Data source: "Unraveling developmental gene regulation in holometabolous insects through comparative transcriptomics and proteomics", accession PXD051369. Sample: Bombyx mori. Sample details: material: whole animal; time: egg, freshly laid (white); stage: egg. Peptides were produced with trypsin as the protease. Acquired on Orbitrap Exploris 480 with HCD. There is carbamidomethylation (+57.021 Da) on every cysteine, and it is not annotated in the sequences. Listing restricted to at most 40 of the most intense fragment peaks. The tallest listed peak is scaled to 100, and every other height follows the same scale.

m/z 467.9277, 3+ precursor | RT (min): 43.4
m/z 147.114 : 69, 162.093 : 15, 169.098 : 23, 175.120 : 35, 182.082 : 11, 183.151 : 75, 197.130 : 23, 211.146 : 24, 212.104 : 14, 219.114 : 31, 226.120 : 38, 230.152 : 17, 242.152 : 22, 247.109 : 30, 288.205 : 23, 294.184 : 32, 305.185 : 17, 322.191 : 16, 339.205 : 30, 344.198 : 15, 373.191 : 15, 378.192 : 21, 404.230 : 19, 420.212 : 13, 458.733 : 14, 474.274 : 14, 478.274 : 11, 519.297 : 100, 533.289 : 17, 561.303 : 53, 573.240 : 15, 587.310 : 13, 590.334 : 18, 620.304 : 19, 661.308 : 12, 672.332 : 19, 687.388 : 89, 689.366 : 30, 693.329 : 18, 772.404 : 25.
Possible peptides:
#1 PLQM(ox)TKPAPQFK [secure]
Modified residues: oxidation on M4 | Explained intensity: 55% | Species: Bombyx mori | Stretches of unproven order: P1-L2, M4-K6, P9-Q10
Fragment annotation:
mz,ion
519.297,y4
687.388,y6
183.151,a2
147.114,y1
226.120,int. PQ
294.184,y2
339.205,b3
211.146,b2
169.098,int. PA
242.152,int. LQ
404.230,y3-H2O
590.334,y5
230.152,int. TK
344.198,y6++
373.191,int. PQF
587.310,y10-H2O++